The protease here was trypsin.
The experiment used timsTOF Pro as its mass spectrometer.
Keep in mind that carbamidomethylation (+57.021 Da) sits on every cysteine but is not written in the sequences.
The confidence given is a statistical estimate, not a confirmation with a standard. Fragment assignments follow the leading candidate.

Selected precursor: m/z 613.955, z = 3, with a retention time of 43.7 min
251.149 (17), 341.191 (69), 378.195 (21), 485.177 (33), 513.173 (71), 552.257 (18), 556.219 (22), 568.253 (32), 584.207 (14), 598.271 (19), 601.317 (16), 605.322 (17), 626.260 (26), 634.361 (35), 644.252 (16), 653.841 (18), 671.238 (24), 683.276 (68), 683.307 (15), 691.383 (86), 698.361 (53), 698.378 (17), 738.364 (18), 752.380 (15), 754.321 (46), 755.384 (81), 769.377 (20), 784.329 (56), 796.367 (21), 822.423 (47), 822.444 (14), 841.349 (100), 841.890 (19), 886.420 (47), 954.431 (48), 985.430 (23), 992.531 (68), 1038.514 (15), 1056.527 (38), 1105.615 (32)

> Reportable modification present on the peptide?
Yes. Present: oxidation on M13.

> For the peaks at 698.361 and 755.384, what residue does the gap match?
Peak-to-peak difference 57.023; matches glycine (G), residue mass 57.021.

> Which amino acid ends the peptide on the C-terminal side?
Lysine, symbol K.

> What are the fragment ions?
841.349 = b8, 691.383 = y7-CH4SO, 755.384 = y7, 513.173 = internal DMEH, 341.191 = y3, 992.531 = y10-CH4SO, 784.329 = b7, 698.361 = y6, 954.431 = b9, 822.423 = y8-CH4SO, 886.420 = y8, 1056.527 = y10, 634.361 = y6-CH4SO, 1105.615 = y11-CH4SO, 671.238 = b6, 378.195 = y7²⁺, 653.841 = y12²⁺, 738.364 = y7-NH3, 552.257 = internal PM[+15.9949]IHG, 251.149 = internal HL, 601.317 = y5

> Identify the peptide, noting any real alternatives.
- SADMEHLGIMGPM[+15.9949]IHGK, confident

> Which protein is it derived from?
ferroxidase (LOC109053366, A0A9Q9XP81, Cyprinus carpio), residues 813 to 829 (shared; other genes: 19).